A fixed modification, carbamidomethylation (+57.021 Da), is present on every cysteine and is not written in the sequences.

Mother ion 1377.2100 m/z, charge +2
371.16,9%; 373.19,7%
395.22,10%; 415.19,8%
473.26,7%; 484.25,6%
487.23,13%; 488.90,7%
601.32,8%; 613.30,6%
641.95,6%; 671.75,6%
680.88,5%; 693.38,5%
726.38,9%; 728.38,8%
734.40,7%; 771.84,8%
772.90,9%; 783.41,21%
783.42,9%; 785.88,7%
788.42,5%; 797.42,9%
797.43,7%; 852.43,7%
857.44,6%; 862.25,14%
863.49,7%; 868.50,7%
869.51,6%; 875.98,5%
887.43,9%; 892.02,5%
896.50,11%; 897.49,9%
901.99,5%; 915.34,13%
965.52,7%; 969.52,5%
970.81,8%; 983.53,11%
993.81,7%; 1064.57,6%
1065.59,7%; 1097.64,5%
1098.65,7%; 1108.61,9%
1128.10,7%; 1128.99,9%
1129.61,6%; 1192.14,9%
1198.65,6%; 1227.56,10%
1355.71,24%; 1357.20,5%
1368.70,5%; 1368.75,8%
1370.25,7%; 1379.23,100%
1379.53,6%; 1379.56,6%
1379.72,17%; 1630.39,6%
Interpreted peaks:
mz,ion
373.19,y(3)
487.23,y(4)
857.44,y(7)
1192.14,y(21)²⁺
1227.56,y(22)²⁺
371.16,b(4)
613.30,b(6)
726.38,b(7)
797.42,b(8)
896.50,b(9)
983.53,b(10)
965.52,b(10)-H2O
1064.57,b(11)-H2O
1065.59,b(11)-NH3
868.50,a(9)
Proposed peptides:
1. EIGAELLAVSVDSQFSHLAWINTPR 0.98
Modified residues: none
Formula: C124H193N33O38
Explained intensity: 21%
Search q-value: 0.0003
Stretches of unproven order: E1-G3, E5-L6, V11-L18, A19-I21, T23-R25

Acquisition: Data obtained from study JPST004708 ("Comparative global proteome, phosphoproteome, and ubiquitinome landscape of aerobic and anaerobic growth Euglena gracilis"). Taxon: Euglena gracilis. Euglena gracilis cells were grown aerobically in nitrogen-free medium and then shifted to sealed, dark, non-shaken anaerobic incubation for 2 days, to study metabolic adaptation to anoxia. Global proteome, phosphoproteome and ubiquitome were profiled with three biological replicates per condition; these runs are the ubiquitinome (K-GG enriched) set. Sample details: strain: NIES-48; material: cells; treatment: anaerobic (sealed, dark, no shaking, 2 days); medium: nitrogen-free modified Cramer-Myers medium pH 3.5; extract: K-epsilon-GG ubiquitin remnant peptide enrichment; method: timsTOF HT, 60 min gradient, DDA. Digest: trypsin. Expect fragment mass errors of up to 0.5 m/z.